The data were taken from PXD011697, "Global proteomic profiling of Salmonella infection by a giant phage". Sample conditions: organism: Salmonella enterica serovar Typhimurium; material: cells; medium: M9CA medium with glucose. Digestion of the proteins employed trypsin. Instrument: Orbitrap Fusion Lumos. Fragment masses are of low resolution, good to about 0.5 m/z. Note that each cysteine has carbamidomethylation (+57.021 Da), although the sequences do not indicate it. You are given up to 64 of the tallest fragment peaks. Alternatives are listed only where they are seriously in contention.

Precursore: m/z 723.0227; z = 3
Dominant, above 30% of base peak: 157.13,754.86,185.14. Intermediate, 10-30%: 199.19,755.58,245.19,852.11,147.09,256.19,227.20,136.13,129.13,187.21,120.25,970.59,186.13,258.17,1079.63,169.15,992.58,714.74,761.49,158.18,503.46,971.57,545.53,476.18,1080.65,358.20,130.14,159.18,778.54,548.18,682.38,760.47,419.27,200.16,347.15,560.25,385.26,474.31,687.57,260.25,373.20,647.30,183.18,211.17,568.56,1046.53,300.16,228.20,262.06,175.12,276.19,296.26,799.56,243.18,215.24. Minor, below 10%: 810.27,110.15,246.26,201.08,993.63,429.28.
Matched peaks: 110.15 immonium H, 129.13 y1-H2O, 136.13 immonium Y, 147.09 y1, 157.13 a2, 185.14 b2, 187.21 y3^2, 243.18 y2-NH3, 256.19 b3, 260.25 y2, 373.20 y3, 474.31 y4, 682.38 y6, 754.86 y13^2, 992.58 y8, 993.63 y8 M+1, 1079.63 y9, 1080.65 y9 M+1
Candidates, best first:
1. ALADCEPM[Oxidation]LASFYHATLLK: confident, 99%
Mods: oxidation on M8
Elemental formula: C97H151N23O29S2
Explained intensity: 43%
Backbone bonds with an ion: 10 of 18